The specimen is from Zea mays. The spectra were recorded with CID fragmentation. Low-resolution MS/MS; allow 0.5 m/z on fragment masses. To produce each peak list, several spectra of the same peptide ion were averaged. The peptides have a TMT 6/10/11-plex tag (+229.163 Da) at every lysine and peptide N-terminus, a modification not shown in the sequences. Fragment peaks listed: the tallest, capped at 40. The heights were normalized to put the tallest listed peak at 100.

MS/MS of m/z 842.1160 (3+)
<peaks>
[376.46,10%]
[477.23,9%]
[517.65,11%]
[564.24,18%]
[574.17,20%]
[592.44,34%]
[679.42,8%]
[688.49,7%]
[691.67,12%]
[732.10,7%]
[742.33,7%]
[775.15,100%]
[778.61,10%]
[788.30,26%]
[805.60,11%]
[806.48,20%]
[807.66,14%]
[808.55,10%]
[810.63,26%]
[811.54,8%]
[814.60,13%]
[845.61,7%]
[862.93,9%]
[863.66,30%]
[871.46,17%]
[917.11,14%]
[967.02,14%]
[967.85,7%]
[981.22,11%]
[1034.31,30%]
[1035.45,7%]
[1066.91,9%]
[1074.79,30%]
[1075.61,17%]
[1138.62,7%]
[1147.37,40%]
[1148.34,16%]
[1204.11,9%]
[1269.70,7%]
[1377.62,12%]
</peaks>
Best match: YGNPPIYITENGIGDVDTK
Match confidence: firm, 99%
Mods: only the fixed ones; Molecular formula: C108[13C]8H180N24[15N]2O36; Calculated mass: 2523.3263 Da; Matched intensity: 60%; Order not fixed by the main ion series: G2-N3, P4-I6, I8-G12, D15-V16
Annotation: 376.46 y1+ +K | 477.23 y2+ +T | 592.44 y3+ +D | 806.48 y5+ +DV | 863.66 y6+ +G | 981.22 y16++ | 1066.91 y18++ +GN | 564.24 b3+ +YGN | 871.46 b6+ +PPI | 1034.31 b7+ +Y | 775.15 b12++ | 967.02 b16++ | 788.30 y5-H2O+ | 845.61 y6-H2O+ | 517.65 y8++ or b7++ | 1147.37 y9+ or b8+ | 1377.62 y11+ or b10+ | 1035.45 b7+ 13C